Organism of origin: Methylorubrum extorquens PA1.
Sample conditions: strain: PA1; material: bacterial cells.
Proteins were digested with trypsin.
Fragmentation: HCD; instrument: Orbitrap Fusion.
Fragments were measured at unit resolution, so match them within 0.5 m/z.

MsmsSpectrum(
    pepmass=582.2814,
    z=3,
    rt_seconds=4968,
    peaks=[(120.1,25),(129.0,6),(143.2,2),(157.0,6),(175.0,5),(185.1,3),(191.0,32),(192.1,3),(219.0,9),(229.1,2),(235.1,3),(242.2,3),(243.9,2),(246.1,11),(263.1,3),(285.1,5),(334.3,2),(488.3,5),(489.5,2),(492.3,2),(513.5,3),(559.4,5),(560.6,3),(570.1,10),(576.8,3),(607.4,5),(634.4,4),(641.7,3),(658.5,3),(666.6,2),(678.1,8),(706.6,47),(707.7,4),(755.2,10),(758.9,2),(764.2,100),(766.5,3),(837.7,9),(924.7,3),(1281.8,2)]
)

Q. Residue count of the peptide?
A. It has 15 residues.

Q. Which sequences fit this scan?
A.
#1 AFDGSELFREAFEAR (99%)

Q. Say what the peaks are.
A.
  764.2 y13++
  706.6 y12++
  191.0 a2
  120.1 F immonium
  246.1 y2
  570.1 y9++
  755.2 y13-H2O++ or y13-NH3++
  219.0 b2
  837.7 y14++
  678.1 y11++
  157.0 y1-H2O
  175.0 y1
  607.4 b6
  634.4 y10++
  513.5 y8++
  576.8 b10++
  229.1 y2-NH3

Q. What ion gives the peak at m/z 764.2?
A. What appears at m/z 764.2 is y13++, namely the last 13 residues (DGSELFREAFEAR), charge 2+.

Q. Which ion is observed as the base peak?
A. That peak, m/z 764.2, is y13++: the last 13 residues (DGSELFREAFEAR), charge 2+.

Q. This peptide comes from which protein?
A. Acetoin utilization protein (BK022_08190, A0A1S1P7J8), residues 212 to 226; it is shared, with other genes numbering 1.

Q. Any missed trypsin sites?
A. Number missed: 1, directly after R9.